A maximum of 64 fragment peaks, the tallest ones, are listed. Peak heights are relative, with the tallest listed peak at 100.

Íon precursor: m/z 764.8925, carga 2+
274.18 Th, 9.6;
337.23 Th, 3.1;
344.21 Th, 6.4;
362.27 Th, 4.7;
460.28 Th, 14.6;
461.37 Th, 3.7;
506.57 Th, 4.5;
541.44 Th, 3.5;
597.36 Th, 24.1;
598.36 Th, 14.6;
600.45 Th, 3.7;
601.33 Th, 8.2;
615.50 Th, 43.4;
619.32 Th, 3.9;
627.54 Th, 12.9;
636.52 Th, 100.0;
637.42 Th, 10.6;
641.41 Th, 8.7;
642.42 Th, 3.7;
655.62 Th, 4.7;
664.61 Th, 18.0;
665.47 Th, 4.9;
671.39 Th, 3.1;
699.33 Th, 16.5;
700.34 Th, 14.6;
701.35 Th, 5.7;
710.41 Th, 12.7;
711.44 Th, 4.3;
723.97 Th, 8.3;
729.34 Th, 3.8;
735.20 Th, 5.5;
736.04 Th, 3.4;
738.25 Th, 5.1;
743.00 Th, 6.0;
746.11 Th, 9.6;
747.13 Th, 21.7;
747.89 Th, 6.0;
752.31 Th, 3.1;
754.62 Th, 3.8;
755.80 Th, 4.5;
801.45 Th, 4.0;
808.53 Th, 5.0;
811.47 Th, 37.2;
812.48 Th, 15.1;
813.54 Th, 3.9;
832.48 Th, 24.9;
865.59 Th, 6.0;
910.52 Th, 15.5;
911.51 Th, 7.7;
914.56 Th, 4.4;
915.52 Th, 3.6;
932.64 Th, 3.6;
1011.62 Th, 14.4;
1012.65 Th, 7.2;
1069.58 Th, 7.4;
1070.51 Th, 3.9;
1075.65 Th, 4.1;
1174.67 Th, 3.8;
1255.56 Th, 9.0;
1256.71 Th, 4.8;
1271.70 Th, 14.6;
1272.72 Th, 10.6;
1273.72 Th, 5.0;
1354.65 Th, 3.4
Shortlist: none found
Observed mass: 1527.770 Da

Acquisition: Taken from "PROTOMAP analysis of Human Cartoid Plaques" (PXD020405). Sample: Homo sapiens. The sample: material: carotid atherosclerotic plaque tissue; clinical group: carotid atherosclerosis; method: SDS-PAGE in-gel tryptic digest, label-free LC-MS/MS; fraction: gel band 1. Proteolysis was carried out with trypsin. Precursors were fragmented using CID. Fragments were measured at unit resolution, so match them within 0.5 m/z.